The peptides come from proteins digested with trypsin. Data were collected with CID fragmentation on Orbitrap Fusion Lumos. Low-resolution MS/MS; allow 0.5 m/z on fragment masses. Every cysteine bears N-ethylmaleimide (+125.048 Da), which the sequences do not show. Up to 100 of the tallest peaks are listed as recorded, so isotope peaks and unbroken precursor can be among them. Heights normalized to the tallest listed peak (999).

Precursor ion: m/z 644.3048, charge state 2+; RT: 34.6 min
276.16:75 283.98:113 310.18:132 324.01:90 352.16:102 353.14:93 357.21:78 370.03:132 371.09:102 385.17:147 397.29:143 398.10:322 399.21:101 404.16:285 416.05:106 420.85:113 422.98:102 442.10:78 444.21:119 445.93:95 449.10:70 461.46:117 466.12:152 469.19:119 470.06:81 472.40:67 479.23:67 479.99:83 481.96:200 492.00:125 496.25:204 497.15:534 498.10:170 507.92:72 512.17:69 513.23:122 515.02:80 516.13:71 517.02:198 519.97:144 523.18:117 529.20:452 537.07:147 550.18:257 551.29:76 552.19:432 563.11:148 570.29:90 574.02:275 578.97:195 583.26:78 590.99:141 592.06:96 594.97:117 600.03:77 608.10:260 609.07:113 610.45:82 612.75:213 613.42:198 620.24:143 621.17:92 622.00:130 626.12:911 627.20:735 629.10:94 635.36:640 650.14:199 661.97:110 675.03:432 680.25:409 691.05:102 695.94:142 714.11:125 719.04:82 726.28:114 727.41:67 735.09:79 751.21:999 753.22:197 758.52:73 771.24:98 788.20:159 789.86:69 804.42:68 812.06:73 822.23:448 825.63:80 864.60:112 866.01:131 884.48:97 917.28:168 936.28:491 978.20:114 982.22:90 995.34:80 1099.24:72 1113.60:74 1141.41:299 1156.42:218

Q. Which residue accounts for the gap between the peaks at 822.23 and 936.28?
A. The interval measures 114.05 and matches asparagine (N), residue mass 114.04.

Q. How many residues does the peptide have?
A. It contains 11 residues.

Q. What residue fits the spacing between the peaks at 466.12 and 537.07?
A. The gap is 70.95, which matches alanine (A), residue mass 71.04.

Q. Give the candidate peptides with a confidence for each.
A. MGYNAAQELYK
Estimated confidence: secure, 99%
Other contenders: none

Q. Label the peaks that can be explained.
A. 310.18 y2 | 552.19 y4 | 680.25 y5 | 751.21 y6 | 822.23 y7 | 936.28 y8 | 550.18 y9++ | 1156.42 y10 | 466.12 b4 | 537.07 b5 | 608.10 b6 | 1141.41 b10 | 804.42 y7-H2O | 449.10 b4-NH3 | 324.01 a3 | 635.36 p-H2O++ | 609.07 b6 13C

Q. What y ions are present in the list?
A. y2, y4, y5, y6, y7, y8, y9 and y10.